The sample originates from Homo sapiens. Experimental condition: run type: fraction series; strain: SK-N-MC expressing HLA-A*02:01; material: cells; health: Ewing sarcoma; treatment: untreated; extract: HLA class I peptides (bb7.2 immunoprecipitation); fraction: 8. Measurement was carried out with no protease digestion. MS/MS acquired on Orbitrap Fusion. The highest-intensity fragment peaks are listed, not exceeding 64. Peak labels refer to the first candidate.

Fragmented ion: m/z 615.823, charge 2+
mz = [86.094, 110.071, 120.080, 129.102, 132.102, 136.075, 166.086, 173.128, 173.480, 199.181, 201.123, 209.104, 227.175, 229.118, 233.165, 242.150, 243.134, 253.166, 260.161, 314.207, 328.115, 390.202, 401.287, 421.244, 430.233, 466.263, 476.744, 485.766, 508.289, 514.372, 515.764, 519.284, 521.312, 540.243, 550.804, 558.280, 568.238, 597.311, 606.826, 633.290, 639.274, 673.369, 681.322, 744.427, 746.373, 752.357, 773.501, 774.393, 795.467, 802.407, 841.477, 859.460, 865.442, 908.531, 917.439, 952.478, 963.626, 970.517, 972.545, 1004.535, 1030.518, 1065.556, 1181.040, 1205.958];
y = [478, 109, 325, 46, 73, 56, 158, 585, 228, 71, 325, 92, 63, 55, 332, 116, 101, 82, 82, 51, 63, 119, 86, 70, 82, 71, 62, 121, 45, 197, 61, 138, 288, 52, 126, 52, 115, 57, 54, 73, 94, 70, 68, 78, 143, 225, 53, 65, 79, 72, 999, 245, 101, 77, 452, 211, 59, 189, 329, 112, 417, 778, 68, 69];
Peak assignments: 166.09: y1 +F; 673.37: y6; 802.41: y7 +E; 917.44: y8 +D; 1030.52: y9 +I; 515.76: y9++; 201.12: b2 +SL; 314.21: b3 +I; 558.28: b5 +DE; 952.48: b9; 476.74: b9++; 1065.56: b10 +L; 173.13: a2; 606.83: precursor-H2O++; 199.18: int. LI-CO; 209.10: int. HA; 227.18: int. LI; 229.12: int. ID; 86.09: imm(L/I); 110.07: imm(H); 120.08: imm(F)
Sequence: SLIDESVHALF
Confidence: 0.99
Competing matches: none close
Intensity explained: 44%
Bond coverage: 6 of 10
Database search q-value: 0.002
Protein match: Phosphatidylinositol 3-kinase catalytic subunit type 3 (PIK3C3, Q8NEB9)
Organism: Homo sapiens
Order not shown by the fragments: S1-L2, S6-A9